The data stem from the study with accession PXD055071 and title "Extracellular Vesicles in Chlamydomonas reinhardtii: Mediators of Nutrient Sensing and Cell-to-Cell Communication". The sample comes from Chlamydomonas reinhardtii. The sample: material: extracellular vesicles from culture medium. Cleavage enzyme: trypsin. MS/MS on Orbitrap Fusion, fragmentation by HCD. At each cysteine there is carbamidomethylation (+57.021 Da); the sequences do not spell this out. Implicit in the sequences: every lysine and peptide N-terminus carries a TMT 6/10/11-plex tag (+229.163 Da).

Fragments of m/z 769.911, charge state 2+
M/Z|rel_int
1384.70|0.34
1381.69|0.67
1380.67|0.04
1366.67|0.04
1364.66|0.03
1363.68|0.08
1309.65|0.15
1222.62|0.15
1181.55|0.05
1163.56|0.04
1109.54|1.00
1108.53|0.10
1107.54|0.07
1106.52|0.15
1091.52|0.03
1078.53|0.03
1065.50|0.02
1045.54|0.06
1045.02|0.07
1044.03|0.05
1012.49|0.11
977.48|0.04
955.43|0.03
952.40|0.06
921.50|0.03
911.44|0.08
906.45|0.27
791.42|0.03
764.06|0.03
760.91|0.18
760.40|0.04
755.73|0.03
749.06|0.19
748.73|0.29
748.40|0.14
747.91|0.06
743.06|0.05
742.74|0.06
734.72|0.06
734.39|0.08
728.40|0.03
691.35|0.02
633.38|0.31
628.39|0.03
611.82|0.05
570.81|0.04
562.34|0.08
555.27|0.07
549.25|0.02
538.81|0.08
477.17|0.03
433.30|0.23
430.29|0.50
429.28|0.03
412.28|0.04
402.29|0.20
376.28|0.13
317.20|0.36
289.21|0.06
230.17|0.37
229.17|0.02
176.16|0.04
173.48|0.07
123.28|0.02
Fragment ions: y1 +K 376.28; y2 +G 433.30; y3 +E 562.34; y4 +A 633.38; y5 +D 748.40; y6 +M[Dioxidation] 911.44; y7 +T 1012.49; y8 +P 1109.54; y8 2+ 555.27; y9 +L 1222.62; y9 2+ 611.82; b1 +S 317.20; b2 +L 430.29; b4 +PT 628.39; b5 +M[Dioxidation] 791.42; b6 +D 906.45; b7 +A 977.48; b8 +E 1106.52; y8-H2O 1091.52; b2-H2O 412.28; a1 289.21; a2 402.29; a8 1078.53; precursor-H2O 2+ 760.91; internal PTM[Dioxidation]D 477.17; cleaved tag 230.17
Sequences that fit:
#1 SLPTM[Dioxidation]DAEGK - highly likely
Formula: C59[13C]8H113N13[15N]2O23S
Matched intensity: 59%
Bonds covered: 9 of 9
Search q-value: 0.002
Order not fixed by the main ion series: none